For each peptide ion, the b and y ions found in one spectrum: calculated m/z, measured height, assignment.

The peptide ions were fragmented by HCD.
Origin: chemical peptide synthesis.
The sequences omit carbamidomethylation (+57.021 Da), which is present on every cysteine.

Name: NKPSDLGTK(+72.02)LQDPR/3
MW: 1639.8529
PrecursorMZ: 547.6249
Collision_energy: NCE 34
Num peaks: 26
136.589 3 y2(2+)
175.119 87 y1
243.145 39 b2
258.132 3 y4(2+)
272.172 999 y2
314.674 3 y5(2+)
340.198 3 b3
387.199 15 y3
414.732 2 y6(2+)
427.230 3 b4
507.267 5 b9(2+)
515.257 93 y4
542.257 50 b5
628.341 154 y5
655.341 27 b6
699.865 28 y12(2+)
712.362 33 b7
813.410 49 b8
828.457 58 y6
929.505 22 y7
986.527 23 y8
1013.526 36 b9
1099.611 4 y9
1126.610 6 b10
1214.638 3 y10
1301.670 4 y11

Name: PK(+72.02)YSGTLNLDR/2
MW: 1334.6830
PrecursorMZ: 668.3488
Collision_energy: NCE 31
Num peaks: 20
175.119 855 y1
290.146 67 y2
298.176 999 b2
403.230 163 y3
410.216 29 b7(2+)
461.239 240 b3
517.273 37 y4
519.764 17 y9(2+)
548.271 15 b4
605.293 16 b5
619.822 144 y10(2+)
706.341 41 b6
731.405 88 y6
788.426 234 y7
819.425 14 b7
875.458 606 y8
1038.521 795 y9
1046.552 55 b9
1161.579 7 b10
1238.638 117 y10

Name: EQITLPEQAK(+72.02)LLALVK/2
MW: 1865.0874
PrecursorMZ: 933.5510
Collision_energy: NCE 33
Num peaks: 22
147.113 78 y1
246.181 45 y2
258.108 556 b2
359.265 42 y3
371.193 159 b3
430.302 77 y4
472.240 148 b4
543.386 86 y5
585.324 38 b5
641.392 100 y11(2+)
656.471 83 y6
682.377 19 b6
697.935 30 y12(2+)
811.420 30 b7
856.587 62 y7
927.624 60 y8
1055.682 71 y9
1184.725 38 y10
1281.778 999 y11
1394.862 96 y12
1495.909 104 y13
1608.994 21 y14

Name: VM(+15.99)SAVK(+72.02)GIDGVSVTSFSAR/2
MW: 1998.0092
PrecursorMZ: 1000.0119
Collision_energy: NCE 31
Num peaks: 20
175.119 999 y1
246.156 180 y2
247.111 55 b2
334.143 426 b3
405.180 185 b4
567.289 113 y5
573.297 122 b11(2+)
666.347 116 b13(2+)
668.336 201 y6
704.365 145 b6
761.386 494 b7
854.437 321 y8
953.505 221 y9
1010.527 284 y10
1125.553 252 y11
1238.638 113 y12
1295.659 298 y13
1331.688 89 b13
1594.844 126 y15
1665.881 71 y16

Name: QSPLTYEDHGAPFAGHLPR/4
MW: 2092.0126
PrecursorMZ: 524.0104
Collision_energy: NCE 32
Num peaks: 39
175.119 656 y1
193.132 6 y3(2+)
216.098 503 b2
261.661 486 y4(2+)
272.172 999 y2
290.172 425 y5(2+)
325.690 170 y6(2+)
385.256 685 y3
387.209 412 y11(3+)
399.224 177 y7(2+)
425.551 373 y12(3+)
447.751 937 y8(2+)
468.565 106 y13(3+)
511.780 270 y10(2+)
522.315 396 y4
522.920 547 y14(3+)
556.602 872 y15(3+)
564.751 25 b10(2+)
570.262 60 b16(3+)
579.336 660 y5
580.310 435 y11(2+)
594.297 273 y16(3+)
600.270 25 b11(2+)
626.648 313 y17(3+)
637.823 179 y12(2+)
650.373 366 y6
655.659 20 y18(3+)
702.344 185 y13(2+)
783.876 235 y14(2+)
786.360 60 b15(2+)
797.442 227 y7
834.400 745 y15(2+)
890.942 126 y16(2+)
894.494 605 y8
911.431 9 b17(2+)
965.532 60 y9
1022.553 161 y10
1274.639 5 y12
1403.682 6 y13